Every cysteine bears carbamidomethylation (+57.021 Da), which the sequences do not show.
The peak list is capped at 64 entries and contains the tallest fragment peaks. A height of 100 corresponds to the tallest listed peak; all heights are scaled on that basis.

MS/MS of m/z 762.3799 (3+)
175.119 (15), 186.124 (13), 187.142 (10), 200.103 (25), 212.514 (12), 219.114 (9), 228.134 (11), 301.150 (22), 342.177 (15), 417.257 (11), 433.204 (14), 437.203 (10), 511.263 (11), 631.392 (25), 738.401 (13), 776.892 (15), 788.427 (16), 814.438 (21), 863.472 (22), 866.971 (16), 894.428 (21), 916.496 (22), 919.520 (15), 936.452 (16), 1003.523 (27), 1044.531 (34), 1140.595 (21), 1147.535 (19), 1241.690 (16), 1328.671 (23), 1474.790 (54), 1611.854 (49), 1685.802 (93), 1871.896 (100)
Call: AQTLWDELSTHNEEPIFVR (0.99)
Calculated monoisotopic mass: 2284.1124 Da
Bonds covered: 9 of 18
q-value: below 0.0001
Precursor neutral mass: 2284.118 Da
Residues the ladder does not order: A1-Q2, D6-L8, S9-T10, N12-E14, P15-V18
What each peak is: 1871.896 is y15 | 1685.802 is y14 | 1003.523 is y8 | 200.103 is b2 | 631.392 is y5 | 1328.671 is y11 | 301.150 is b3 | 1140.595 is y9 | 936.452 is y15(2+) | 776.892 is y13-18(2+) | 175.119 is y1

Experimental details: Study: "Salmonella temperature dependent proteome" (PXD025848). Sample: Salmonella enterica subsp. enterica serovar Typhimurium str. 14028S. The sample: strain: 14028s (NCTC 12023); genotype: wild type; material: whole cell lysate; treatment: growth temperature 20 °C; medium: LB medium. Cleavage enzyme: trypsin. Data acquired on Q Exactive.